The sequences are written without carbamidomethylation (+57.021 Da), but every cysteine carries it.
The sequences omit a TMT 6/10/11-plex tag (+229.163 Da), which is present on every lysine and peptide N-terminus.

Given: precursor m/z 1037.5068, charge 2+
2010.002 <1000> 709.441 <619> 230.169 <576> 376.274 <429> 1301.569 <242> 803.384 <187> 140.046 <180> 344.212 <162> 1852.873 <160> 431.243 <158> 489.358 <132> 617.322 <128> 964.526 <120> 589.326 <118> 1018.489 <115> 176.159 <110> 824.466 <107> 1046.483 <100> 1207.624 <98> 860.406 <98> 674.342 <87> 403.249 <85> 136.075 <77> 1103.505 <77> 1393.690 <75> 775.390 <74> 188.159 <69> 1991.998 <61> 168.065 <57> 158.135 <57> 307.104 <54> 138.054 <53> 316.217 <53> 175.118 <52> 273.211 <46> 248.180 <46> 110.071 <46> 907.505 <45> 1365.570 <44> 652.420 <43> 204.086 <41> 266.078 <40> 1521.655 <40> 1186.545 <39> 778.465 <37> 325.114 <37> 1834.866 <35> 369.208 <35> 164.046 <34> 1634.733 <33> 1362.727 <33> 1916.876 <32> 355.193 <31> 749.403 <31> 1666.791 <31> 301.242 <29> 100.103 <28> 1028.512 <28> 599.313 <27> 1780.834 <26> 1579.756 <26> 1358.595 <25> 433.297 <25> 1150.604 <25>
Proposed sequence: NSWGEGWGM[Oxidation]N[Deamidated]GYIK - very strong
Formula: C88[13C]8H138N20[15N]2O27S
Monoisotopic mass: 2073.0032 Da
Cleavages seen: 13 of 13
Protein's organism: Nematostella vectensis
Precursor neutral mass: 2072.999 Da
Peak identities:
mz,ion
376.274,y1
489.358,y2
652.420,y3
709.441,y4
824.466,y5
344.212,b1
431.243,b2
617.322,b3
674.342,b4
803.384,b5
860.406,b6
1046.483,b7
1103.505,b8
1365.570,b10
907.505,y6-CH4SO
964.526,y7-CH4SO
1150.604,y8-CH4SO
1207.624,y9-CH4SO
1393.690,y11-CH4SO
1666.791,y13-CH4SO
599.313,b3-H2O
1186.545,b9-CH4SO
1301.569,b10-CH4SO
1358.595,b11-CH4SO
1521.655,b12-CH4SO
1634.733,b13-CH4SO
316.217,a1
403.249,a2
589.326,a3
775.390,a5
1018.489,a7
136.075,immonium Y
230.169,whole tag

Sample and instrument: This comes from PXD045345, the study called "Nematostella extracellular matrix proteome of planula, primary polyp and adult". The sample was taken from Nematostella vectensis. Experimental condition: material: decellularized mesoglea (extracellular matrix). Cleaved with trypsin. The instrument in this experiment was Q Exactive.